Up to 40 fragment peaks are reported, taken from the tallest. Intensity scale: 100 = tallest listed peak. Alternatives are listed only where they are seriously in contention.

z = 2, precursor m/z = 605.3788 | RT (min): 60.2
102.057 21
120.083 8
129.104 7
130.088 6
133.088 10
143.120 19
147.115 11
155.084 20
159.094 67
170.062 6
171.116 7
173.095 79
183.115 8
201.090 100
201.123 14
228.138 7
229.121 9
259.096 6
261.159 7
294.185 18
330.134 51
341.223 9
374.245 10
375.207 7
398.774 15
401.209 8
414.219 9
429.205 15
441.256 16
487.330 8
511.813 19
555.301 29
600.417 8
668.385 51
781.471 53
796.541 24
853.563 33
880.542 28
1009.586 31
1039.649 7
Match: GLWGPVIIIGGK
Match probability: 99%
Elemental formula: C59H96N14O13
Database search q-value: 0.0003
Source protein: Phospholipase A2-like central domain-containing protein (BTBSAS_310003, A0A2X0RXP2)
Residues: 112-123
Taxon: Brochothrix thermosphacta
Precursor neutral mass: 1208.743 Da
Peak assignments:
102.057 21 n/a
120.083 8 n/a
129.104 7 y(1)-H2O+
130.088 6 y(1)-NH3+
133.088 10 n/a
143.120 19 a(2)+
147.115 11 y(1)+
155.084 20 n/a
159.094 67 imm W
170.062 6 n/a
171.116 7 b(2)+
173.095 79 n/a
183.115 8 n/a
201.090 100 n/a
201.123 14 n/a
228.138 7 int. IGG
229.121 9 n/a
259.096 6 n/a
261.159 7 y(3)+
294.185 18 n/a
330.134 51 n/a
341.223 9 int. IIGG
374.245 10 y(4)+
375.207 7 n/a
398.774 15 y(8)++
401.209 8 n/a
414.219 9 b(4)+
429.205 15 n/a
441.256 16 n/a
487.330 8 y(5)+
511.813 19 y(10)-NH3++
555.301 29 n/a
600.417 8 y(6)+
668.385 51 n/a
781.471 53 n/a
796.541 24 y(8)+
853.563 33 y(9)+
880.542 28 n/a
1009.586 31 n/a
1039.649 7 y(10)+
Another precursor seems to contribute: AEEVILNFFK (2+, m/z 605.34): b(2)+ 201.090, y(2)+ 294.185, b(3)+ 330.134, b(4)+ 429.205, y(3)+ 441.256, y(4)+ 555.301, y(5)+ 668.385, y(6)+ 781.471, y(7)+ 880.542, y(8)+ 1009.586

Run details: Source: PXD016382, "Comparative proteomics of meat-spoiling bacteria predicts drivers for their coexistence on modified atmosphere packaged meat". The sample: material: bacterial cells; medium: meat simulation medium; time: exponential growth phase. Protein digestion was performed with trypsin. Setup: Q Exactive HF-X, HCD.